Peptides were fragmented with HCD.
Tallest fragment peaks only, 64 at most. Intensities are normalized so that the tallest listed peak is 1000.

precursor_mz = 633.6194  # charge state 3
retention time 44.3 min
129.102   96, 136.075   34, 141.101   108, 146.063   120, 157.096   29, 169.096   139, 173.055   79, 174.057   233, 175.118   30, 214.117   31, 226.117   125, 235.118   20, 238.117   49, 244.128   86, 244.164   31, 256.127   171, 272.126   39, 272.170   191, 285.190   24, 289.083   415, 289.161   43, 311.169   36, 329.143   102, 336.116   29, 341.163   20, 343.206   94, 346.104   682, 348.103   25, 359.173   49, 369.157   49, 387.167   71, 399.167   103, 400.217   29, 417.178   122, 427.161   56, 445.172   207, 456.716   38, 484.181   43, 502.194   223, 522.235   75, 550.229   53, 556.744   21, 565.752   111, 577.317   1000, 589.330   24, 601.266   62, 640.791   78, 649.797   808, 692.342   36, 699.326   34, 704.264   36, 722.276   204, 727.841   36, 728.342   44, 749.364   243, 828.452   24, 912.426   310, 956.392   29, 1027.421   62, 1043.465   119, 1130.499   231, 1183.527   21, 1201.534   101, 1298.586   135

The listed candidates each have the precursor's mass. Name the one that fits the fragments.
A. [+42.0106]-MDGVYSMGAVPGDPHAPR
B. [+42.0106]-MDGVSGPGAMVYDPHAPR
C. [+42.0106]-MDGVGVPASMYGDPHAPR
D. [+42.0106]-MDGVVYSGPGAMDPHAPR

(C)
b and y ions with a match: 12 for A, 11 for B, 24 for C and 11 for D.

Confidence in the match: confident, 99%
Ion assignments: 175.118 = y1+; 272.170 = y2+; 343.206 = y3+; 577.317 = y5+; 289.161 = y5++; 692.342 = y6+; 749.364 = y7+; 912.426 = y8+; 456.716 = y8++; 1043.465 = y9+; 522.235 = y9++; 1130.499 = y10+; 565.752 = y10++; 1201.534 = y11+; 1298.586 = y12+; 649.797 = y12++; 699.326 = y13++; 727.841 = y14++; 174.057 = b1+; 289.083 = b2+; 346.104 = b3+; 445.172 = b4+; 502.194 = b5+; 601.266 = b6+; 556.744 = y10-H2O++; 1183.527 = y11-H2O+; 640.791 = y12-H2O++; 427.161 = b4-H2O+; 484.181 = b5-H2O+; 146.063 = a1+; 417.178 = a4+; 129.102 = internal GV-CO; 141.101 = internal PA-CO; 157.096 = internal GV; 169.096 = internal PA; 173.055 = internal DG; 214.117 = internal GVG; 235.118 = internal PH; 238.117 = internal PAS-H2O; 256.127 = internal PAS; 329.143 = internal DGVG; 336.116 = internal YGD; 387.167 = internal PASM; 550.229 = internal PASMY; 136.075 = immonium Y; 728.342 = y14++ isotope